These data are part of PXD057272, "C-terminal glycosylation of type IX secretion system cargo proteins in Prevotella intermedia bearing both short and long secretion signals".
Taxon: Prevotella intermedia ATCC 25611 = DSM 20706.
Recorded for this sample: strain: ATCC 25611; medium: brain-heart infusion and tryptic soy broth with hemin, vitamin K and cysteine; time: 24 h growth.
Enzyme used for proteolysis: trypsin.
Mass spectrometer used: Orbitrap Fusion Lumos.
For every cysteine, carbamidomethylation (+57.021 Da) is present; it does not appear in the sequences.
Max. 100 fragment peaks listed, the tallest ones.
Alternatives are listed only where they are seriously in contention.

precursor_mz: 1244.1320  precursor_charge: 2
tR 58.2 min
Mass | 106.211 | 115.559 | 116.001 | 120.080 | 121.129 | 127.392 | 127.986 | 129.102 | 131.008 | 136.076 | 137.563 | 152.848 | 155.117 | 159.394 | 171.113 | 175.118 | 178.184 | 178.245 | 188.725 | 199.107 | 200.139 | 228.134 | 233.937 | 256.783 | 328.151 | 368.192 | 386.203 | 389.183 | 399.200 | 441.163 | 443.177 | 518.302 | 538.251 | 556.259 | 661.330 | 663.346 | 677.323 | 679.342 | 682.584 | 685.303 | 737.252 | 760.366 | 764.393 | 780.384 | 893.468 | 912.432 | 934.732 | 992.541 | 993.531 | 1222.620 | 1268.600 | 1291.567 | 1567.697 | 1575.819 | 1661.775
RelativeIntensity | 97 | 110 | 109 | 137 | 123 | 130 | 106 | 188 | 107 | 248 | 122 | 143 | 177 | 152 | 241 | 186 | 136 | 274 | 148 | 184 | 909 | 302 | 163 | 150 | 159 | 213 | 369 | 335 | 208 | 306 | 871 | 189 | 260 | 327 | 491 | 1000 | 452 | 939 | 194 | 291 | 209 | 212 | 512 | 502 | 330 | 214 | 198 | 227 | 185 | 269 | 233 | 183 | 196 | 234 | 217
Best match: NIPTEDLENLENLVLTP[Oxidation]YQQK (35%)
Annotation: [(679.342, "y5"), (780.384, "y6"), (893.468, "y7"), (992.541, "y8"), (1575.819, "y13"), (228.134, "b2"), (912.432, "b8"), (1268.600, "b11"), (129.102, "y1-H2O"), (386.203, "y3-NH3"), (538.251, "b5-NH3"), (200.139, "a2"), (328.151, "internal PTE"), (443.177, "internal PTED"), (556.259, "internal PTEDL"), (685.303, "internal PTEDLE"), (136.076, "imm Y")]